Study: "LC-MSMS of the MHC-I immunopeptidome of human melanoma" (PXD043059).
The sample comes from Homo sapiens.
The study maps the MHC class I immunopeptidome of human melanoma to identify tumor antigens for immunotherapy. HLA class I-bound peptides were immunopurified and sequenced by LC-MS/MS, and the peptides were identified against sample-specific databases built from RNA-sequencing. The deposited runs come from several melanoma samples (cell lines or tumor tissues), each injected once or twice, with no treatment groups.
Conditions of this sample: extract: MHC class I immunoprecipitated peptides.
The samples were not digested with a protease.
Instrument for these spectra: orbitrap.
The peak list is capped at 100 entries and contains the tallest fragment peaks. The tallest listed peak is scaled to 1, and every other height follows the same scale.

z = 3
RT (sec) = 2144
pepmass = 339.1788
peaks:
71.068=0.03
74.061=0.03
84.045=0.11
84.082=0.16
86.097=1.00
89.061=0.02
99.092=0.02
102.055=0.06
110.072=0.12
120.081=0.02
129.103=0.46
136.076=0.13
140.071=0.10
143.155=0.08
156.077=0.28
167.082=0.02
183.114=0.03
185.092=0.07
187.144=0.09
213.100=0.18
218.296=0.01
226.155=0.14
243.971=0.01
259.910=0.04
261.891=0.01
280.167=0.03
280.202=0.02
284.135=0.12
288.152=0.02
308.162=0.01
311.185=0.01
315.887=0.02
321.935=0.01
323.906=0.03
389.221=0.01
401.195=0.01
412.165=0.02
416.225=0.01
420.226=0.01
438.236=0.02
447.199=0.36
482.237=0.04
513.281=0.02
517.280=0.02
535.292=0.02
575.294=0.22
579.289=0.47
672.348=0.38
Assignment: ETIPKYAGH [0.99]
Mods: none | Formula: C46H70N12O14 | Error: +1.1 ppm | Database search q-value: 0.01 | Protein match: T-complex protein 10A homolog 1 (TCP10L, Q8TDR4) | Taxon: Homo sapiens | Observed mass: 1014.515 Da | Residues the ladder does not order: E1-I3
Annotation: 74.061 = T immonium | 84.045 = E-H2O immonium | 84.082 = K-NH3 immonium | 86.097 = L/I immonium | 102.055 = a1 | 110.072 = H immonium | 136.076 = Y immonium | 156.077 = y1 | 213.100 = y2 | 226.155 = internal PK | 284.135 = y3 | 288.152 = y5²⁺ | 389.221 = internal PKY | 420.226 = internal KYAG | 447.199 = y4 | 517.280 = internal PKYAG | 575.294 = y5 | 672.348 = y6